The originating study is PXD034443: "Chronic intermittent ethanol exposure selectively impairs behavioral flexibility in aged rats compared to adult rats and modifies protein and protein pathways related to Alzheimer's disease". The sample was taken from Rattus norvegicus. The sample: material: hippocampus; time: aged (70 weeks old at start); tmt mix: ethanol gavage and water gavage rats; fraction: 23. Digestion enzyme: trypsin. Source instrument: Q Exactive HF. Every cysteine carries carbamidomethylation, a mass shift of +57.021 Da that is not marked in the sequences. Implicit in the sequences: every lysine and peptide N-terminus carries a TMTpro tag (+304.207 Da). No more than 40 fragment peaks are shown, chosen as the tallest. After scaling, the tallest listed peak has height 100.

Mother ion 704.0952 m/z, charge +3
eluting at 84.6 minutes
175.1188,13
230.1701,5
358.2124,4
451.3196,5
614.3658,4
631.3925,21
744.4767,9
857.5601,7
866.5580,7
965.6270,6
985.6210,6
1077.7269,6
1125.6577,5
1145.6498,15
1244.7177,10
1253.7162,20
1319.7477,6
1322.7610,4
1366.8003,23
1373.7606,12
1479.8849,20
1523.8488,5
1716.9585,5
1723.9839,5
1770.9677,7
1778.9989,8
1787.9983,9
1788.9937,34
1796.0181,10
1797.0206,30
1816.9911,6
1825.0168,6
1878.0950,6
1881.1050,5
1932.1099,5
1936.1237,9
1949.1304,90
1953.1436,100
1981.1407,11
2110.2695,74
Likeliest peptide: KEVCQLLPFLVR, 99%
Molecular formula: C85[13C]14H166N20[15N]4O23S | Share of listed intensity explained: 41% | Bonds covered: 8 of 11 | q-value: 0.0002 | Protein: Neurochondrin (Ncdn, O35095) | Neutral mass: 2109.264 Da | Order not shown by the fragments: P8-V11
Fragment matches:
175.1188	y1
358.2124	LPF internal
614.3658	y5-NH3
631.3925	y5
744.4767	y6
857.5601	y7
866.5580	b2
965.6270	b3
985.6210	y8
1125.6577	b4
1145.6498	y9
1244.7177	y10
1253.7162	b5
1366.8003	b6
1373.7606	y11
1479.8849	b7
2110.2695	parent